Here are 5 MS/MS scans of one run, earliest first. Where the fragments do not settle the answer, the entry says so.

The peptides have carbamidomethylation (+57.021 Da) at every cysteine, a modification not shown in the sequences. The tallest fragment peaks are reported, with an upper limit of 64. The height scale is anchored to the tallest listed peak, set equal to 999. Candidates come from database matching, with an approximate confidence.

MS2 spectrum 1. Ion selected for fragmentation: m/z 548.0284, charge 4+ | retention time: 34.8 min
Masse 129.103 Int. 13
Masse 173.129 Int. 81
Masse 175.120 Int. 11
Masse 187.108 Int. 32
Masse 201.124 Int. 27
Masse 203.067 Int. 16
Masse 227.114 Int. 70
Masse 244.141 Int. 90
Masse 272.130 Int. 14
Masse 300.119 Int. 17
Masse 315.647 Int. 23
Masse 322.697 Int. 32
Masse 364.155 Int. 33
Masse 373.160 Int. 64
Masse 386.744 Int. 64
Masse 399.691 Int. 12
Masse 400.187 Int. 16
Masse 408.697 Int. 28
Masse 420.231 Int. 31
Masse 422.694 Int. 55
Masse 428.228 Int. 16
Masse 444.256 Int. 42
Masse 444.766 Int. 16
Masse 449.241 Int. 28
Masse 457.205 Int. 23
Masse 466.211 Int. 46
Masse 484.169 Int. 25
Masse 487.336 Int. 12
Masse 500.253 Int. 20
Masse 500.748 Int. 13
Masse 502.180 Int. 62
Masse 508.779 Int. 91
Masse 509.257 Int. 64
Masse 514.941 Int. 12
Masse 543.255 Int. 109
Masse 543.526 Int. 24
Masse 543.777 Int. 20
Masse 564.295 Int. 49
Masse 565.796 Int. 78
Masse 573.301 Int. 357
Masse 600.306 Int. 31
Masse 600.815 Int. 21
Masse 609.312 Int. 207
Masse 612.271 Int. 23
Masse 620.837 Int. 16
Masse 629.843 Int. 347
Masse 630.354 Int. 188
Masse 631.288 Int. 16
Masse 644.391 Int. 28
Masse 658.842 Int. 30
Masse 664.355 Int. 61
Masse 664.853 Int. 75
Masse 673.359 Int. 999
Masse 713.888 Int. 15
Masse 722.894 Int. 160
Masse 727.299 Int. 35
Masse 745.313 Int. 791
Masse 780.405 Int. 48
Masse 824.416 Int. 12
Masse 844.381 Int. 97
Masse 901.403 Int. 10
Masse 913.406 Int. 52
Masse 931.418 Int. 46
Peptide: SRPSDSDVSLEEDREALRK [99%]
Peak assignments:
673.359 → y11++
745.313 → b7
573.301 → y9++
629.843 → y10++
722.894 → y12++
543.255 → b5
844.381 → b8
508.779 → y8++
244.141 → b2
173.129 → SL-CO internal
664.853 → y11-H2O++ M+1
227.114 → b2-NH3
386.744 → y6++
373.160 → b7++
502.180 → PSDSD internal
664.355 → y11-H2O++
422.694 → b8++
913.406 → b9-H2O
564.295 → y9-H2O++
780.405 → y13++
466.211 → b9++
931.418 → b9
444.256 → y7++
727.299 → b7-H2O
364.155 → b7-H2O++
187.108 → VS internal
420.231 → y10+++
449.241 → y11+++
201.124 → SL internal
543.526 → precursor-H2O++++
612.271 → b6-H2O
315.647 → b6++
457.205 → b9-H2O++
543.777 → precursor-H2O++++ M+1
300.119 → PSD internal
203.067 → SD internal
428.228 → b4
620.837 → y10-H2O++
713.888 → y12-H2O++
272.130 → b5++
129.103 → y1-H2O
487.336 → y4

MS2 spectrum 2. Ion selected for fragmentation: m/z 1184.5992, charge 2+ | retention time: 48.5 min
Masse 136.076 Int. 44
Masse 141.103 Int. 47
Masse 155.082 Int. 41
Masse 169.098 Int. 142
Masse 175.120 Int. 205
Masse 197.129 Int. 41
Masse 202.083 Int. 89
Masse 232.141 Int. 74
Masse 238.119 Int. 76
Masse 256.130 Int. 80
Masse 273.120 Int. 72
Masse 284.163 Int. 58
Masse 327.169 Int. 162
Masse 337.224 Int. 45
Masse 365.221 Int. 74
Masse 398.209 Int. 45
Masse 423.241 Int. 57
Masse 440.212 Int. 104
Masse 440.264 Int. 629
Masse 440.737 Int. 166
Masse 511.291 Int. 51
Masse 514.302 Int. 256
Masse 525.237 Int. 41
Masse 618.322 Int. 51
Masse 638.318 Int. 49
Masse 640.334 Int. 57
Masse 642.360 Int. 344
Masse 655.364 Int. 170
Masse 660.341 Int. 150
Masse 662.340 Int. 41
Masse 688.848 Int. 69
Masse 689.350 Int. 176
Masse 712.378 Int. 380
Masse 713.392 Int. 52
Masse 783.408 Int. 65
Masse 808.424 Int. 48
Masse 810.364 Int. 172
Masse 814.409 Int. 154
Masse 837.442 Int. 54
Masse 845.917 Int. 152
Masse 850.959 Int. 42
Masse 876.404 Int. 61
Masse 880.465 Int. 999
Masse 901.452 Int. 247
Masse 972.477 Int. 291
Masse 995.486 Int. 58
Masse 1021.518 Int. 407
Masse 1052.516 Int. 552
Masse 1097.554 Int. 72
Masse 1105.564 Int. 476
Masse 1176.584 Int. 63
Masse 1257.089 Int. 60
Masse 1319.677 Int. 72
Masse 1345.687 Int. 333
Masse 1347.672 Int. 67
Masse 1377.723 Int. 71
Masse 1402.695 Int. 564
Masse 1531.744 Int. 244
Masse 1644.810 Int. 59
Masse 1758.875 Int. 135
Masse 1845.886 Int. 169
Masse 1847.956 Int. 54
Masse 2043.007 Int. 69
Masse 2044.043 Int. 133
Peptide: ASPAPVSNLQ(deam)GPYLASGDQPLER [99%]
Peak assignments:
1402.695 → y13
1105.564 → y21++
1021.518 → y19++
642.360 → y5
1345.687 → y12
972.477 → y9
514.302 → y4
901.452 → y8
1531.744 → y14
175.120 → y1
1845.886 → y17
327.169 → b4
814.409 → y7
169.098 → PA internal
1758.875 → y16
202.083 → SN internal
256.130 → b3
238.119 → b3-H2O
365.221 → PAPV internal
284.163 → PVS internal
640.334 → PVSNLQ(deam) internal
837.442 → b9
511.291 → PVSNL internal
141.103 → PA-CO internal
136.076 → imm. Y
197.129 → PV internal
155.082 → GP internal

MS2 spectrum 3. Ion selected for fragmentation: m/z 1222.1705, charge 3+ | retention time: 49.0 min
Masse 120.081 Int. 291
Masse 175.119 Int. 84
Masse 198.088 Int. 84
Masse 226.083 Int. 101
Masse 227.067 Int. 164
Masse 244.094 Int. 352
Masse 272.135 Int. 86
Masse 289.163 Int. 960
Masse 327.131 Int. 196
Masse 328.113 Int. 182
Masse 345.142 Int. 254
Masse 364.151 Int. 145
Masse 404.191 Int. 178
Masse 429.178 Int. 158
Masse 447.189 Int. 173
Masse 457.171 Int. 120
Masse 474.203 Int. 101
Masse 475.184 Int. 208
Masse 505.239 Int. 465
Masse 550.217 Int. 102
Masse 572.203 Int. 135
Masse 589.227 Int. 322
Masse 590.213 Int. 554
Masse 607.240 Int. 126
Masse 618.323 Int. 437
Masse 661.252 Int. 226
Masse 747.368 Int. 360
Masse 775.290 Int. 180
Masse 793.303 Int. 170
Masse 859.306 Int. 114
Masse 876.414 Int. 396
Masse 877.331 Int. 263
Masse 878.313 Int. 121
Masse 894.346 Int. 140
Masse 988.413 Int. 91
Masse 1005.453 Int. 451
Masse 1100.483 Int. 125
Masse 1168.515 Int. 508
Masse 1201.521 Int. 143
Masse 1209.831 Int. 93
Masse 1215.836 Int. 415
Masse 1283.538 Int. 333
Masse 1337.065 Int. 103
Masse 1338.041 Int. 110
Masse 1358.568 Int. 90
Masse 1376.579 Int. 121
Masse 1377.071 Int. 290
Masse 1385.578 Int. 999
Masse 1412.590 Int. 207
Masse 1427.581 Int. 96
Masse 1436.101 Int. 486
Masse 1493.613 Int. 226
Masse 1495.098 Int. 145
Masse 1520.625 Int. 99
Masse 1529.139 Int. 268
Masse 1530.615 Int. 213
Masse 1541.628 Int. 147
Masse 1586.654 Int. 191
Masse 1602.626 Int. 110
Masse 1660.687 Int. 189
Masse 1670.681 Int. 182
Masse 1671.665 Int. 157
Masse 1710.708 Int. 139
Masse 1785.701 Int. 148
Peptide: QDTFDADTPGSRNSAYTELGDSCVDMETDPSEGP [60%]; or none of these [40%]
Peak assignments:
590.213 → b5-NH3
244.094 → b2
589.227 → b5-H2O
120.081 → imm. F
1377.071 → y26-H2O++
877.331 → b8-NH3
345.142 → b3
661.252 → b6-NH3
475.184 → b4-NH3
327.131 → b3-H2O
1660.687 → y31++
328.113 → b3-NH3
775.290 → b7-H2O
793.303 → b7
227.067 → b2-NH3
364.151 → DTF internal
894.346 → b8
607.240 → b5
474.203 → b4-H2O
226.083 → b2-H2O
1520.625 → y29-H2O++

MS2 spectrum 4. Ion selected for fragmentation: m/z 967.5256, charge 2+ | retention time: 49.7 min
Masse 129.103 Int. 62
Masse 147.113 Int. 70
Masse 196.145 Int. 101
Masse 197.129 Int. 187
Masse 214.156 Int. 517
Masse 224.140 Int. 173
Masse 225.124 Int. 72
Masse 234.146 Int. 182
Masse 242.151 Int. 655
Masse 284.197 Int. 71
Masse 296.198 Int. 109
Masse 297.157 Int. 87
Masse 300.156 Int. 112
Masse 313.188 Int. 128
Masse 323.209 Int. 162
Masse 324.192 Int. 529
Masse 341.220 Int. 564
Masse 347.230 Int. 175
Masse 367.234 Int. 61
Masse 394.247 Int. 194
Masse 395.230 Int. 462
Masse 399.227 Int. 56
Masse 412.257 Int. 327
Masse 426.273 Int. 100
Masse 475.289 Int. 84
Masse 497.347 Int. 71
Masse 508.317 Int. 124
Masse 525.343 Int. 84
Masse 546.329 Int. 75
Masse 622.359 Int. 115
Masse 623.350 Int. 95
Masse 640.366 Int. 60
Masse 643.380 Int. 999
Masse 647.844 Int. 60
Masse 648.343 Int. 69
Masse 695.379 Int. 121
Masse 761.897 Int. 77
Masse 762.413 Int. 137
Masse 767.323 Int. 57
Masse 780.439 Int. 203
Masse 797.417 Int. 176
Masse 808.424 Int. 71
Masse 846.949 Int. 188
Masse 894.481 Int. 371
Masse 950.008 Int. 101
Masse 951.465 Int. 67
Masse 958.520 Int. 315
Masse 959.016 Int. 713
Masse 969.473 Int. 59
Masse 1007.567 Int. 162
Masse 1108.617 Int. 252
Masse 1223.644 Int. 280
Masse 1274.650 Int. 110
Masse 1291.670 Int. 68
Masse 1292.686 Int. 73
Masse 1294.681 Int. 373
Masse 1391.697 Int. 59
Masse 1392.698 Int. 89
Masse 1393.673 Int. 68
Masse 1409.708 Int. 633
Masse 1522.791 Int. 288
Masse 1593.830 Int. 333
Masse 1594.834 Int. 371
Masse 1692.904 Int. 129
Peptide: QLVALDADTINHPAQLSK [99%]
Peak assignments:
643.380 → y6
959.016 → precursor-NH3++
242.151 → b2
1409.708 → y13
341.220 → b3
324.192 → b3-NH3
214.156 → a2
395.230 → b4-NH3
1294.681 → y12
894.481 → y8
1594.834 → y15 M+1
1593.830 → y15
412.257 → b4
958.520 → precursor-H2O++
1522.791 → y14
1223.644 → y11
1108.617 → y10
780.439 → y7
394.247 → b4-H2O
846.949 → y16++
234.146 → y2
797.417 → y15++
347.230 → y3
224.140 → b2-H2O
1007.567 → y9
323.209 → b3-H2O
1692.904 → y16
313.188 → AQL internal
508.317 → b5-NH3
622.359 → b6-H2O
300.156 → ALD internal
1274.650 → b12-NH3
1392.698 → y13-H2O M+1
297.157 → PAQ internal
525.343 → b5
475.289 → y4
761.897 → y14++
546.329 → y5
225.124 → b2-NH3
808.424 → b8-H2O
284.197 → LVA internal
497.347 → a5
147.113 → y1
648.343 → y12++ M+1
1291.670 → b12
129.103 → y1-H2O
647.844 → y12++
640.366 → b6
1391.697 → y13-H2O
399.227 → VALD internal

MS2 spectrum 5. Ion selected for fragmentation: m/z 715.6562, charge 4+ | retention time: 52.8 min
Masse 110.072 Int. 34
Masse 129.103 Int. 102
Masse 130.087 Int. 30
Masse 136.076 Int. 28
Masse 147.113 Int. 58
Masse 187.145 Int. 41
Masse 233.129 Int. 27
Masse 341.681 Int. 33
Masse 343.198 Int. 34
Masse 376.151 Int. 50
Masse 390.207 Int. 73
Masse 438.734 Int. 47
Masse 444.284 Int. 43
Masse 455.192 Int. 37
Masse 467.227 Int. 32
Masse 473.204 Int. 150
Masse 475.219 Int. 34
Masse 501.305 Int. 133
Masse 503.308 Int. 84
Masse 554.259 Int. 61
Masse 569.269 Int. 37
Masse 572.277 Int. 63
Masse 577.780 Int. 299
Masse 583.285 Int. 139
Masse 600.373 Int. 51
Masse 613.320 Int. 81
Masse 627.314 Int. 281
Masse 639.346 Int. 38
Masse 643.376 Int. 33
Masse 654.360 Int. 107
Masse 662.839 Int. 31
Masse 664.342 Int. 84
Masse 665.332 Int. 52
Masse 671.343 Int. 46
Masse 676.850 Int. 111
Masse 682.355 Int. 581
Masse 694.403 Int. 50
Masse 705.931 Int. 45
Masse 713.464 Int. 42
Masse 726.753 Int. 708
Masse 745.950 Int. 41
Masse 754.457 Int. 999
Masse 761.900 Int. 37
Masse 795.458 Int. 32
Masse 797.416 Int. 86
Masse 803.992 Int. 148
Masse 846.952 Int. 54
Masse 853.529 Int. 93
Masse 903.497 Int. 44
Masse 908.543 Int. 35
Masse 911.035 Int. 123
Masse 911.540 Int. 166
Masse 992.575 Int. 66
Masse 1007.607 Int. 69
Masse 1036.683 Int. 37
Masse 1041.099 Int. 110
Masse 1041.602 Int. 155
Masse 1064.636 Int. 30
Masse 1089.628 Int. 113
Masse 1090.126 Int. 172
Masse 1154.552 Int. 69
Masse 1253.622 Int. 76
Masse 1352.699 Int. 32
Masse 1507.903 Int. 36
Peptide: KSTEHVPPYDVVPSMRPIILVGPSLK [99%]
Peak assignments:
754.457 → y14++
726.753 → y20+++
682.355 → b6
577.780 → b10++
627.314 → b11++
1090.126 → y20++ M+1
911.540 → y17++ M+1
1041.602 → y19++ M+1
473.204 → PPYD internal
803.992 → y15++
583.285 → b5
501.305 → y5
911.035 → y17++
1089.628 → y20++
676.850 → b12++
1041.099 → y19++
654.360 → a6
129.103 → y1-H2O
853.529 → y16++
664.342 → b6-H2O
503.308 → y14+++
1253.622 → b11
390.207 → b7++
1154.552 → b10
992.575 → y18++
572.277 → PPYDV internal
147.113 → y1
665.332 → b6-NH3
600.373 → y6
694.403 → y19+++
376.151 → PYD internal
438.734 → b8++
671.343 → PPYDVV internal
705.931 → y13++
444.284 → y4
713.464 → y7
745.950 → y14-NH3++
455.192 → STEH internal
569.269 → b10-NH3++
1036.683 → y10
1507.903 → y14
110.072 → imm. H
475.219 → PYDV internal
341.681 → b6++
467.227 → TEHV internal
1352.699 → b12
130.087 → y1-NH3
136.076 → imm. Y

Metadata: The sample was taken from Homo sapiens. Fragmented by HCD.